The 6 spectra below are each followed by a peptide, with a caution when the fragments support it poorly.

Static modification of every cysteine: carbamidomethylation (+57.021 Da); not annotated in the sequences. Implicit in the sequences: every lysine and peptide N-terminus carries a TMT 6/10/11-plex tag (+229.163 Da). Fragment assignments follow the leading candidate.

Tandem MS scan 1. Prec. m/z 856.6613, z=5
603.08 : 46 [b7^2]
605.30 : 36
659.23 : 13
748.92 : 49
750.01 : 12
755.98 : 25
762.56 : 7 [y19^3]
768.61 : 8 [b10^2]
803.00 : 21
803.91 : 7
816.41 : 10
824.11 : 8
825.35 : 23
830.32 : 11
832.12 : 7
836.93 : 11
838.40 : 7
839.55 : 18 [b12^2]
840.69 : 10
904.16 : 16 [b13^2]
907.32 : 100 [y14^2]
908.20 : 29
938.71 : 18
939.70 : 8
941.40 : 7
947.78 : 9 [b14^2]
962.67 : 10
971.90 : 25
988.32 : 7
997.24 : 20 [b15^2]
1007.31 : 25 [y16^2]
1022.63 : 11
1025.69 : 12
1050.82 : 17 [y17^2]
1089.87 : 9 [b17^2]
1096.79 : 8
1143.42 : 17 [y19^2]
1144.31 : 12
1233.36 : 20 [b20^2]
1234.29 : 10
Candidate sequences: {"TDTNVSKPSFAAESVGQSAEPPKPSVEPALQQHR picked at isotope +2": 0.75}
Measured neutral mass: 4278.270 Da (M+2 peak)

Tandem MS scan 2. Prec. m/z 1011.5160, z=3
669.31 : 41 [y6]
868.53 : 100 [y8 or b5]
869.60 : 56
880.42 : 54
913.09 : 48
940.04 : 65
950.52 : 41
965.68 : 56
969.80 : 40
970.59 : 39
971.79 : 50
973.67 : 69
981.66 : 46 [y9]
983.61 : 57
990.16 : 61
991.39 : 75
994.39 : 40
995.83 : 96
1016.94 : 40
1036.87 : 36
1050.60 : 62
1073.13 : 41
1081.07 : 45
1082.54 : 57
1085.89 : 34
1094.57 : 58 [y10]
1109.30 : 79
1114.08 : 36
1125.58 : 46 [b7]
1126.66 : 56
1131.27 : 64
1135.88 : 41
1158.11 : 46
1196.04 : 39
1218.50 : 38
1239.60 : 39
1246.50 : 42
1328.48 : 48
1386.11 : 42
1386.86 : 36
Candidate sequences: {"NQPWLEQLFDSFSDLLAQAQAHSR picked at isotope +2": 0.40, "N[+0.9840]QPWLEQLFDSFSDLLAQAQAHSR picked at isotope +1": 0.25}
Deamidation and a 13C precursor both add about 1 Da.
Measured neutral mass: 3031.526 Da (M+2 peak)

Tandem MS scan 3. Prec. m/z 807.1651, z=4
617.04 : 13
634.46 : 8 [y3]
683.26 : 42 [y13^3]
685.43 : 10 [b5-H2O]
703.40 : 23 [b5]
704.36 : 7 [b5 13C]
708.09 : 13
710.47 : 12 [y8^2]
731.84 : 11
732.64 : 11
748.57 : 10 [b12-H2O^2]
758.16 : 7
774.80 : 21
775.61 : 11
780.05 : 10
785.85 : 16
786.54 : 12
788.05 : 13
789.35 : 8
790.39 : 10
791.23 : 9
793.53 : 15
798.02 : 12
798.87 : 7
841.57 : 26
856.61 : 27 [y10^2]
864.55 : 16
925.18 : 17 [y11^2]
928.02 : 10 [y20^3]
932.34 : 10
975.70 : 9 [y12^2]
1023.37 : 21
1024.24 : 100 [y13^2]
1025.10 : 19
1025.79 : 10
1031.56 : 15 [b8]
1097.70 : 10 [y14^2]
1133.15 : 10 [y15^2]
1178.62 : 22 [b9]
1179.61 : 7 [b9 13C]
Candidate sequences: {"VN[+0.9840]GTTPCAFPTHYEEALKDEEK picked at isotope +1": 0.90}
Measured neutral mass: 3224.631 Da (M+1 peak)

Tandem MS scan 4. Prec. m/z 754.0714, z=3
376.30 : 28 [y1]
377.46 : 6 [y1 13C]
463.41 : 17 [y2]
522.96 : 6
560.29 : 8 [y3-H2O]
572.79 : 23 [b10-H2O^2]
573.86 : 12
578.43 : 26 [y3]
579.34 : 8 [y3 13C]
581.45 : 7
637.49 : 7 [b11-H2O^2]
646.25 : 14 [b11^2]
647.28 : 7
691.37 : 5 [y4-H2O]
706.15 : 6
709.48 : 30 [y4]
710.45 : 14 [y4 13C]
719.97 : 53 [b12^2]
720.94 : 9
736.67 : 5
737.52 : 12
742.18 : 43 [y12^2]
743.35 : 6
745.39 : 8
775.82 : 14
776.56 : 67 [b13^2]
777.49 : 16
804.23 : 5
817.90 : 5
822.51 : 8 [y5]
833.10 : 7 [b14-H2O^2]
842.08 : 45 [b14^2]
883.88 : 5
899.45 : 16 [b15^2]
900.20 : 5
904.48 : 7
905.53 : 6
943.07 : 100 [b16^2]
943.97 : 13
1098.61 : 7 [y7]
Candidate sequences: {"AVN[+0.9840]YVGAGTVEFIMDSK": 0.90}
Measured neutral mass: 2259.192 Da

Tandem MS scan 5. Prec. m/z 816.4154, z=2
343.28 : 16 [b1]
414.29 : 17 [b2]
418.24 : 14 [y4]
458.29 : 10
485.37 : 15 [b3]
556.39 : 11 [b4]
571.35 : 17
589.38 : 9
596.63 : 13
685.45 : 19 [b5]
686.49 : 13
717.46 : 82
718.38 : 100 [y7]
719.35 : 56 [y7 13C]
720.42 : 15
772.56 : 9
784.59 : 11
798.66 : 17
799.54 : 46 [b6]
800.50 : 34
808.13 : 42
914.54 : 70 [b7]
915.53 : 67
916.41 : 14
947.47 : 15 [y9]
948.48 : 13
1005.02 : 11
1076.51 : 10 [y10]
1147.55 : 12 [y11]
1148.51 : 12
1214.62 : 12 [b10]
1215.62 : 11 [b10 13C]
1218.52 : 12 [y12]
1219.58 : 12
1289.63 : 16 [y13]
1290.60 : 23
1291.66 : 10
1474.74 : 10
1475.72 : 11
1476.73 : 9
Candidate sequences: {"IAAAENN[+0.9840]GNESGVR": 0.98}
Measured neutral mass: 1630.816 Da

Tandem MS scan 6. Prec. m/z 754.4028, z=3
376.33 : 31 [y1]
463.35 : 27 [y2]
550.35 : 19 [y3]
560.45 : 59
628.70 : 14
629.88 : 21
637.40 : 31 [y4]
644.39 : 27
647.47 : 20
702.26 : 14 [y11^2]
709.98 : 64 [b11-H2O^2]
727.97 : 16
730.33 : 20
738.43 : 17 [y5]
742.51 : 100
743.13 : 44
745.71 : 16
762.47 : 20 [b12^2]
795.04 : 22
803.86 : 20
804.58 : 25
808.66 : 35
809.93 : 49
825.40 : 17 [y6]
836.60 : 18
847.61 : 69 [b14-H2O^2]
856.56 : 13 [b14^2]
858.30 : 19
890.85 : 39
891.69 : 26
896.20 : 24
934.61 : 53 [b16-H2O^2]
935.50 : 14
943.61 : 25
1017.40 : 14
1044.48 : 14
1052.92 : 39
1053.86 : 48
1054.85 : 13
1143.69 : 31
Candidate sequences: {"EALN[+0.9840]SLSQLSYSTSSSK": 0.90}
Measured neutral mass: 2260.187 Da

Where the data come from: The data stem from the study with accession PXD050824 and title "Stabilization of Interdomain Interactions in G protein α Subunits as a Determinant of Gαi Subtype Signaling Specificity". Species of origin: Homo sapiens. The protease here was trypsin. For these measurements the instrument was Orbitrap Fusion and fragmentation was done by CID. Fragments were measured at unit resolution, so match them within 0.5 m/z.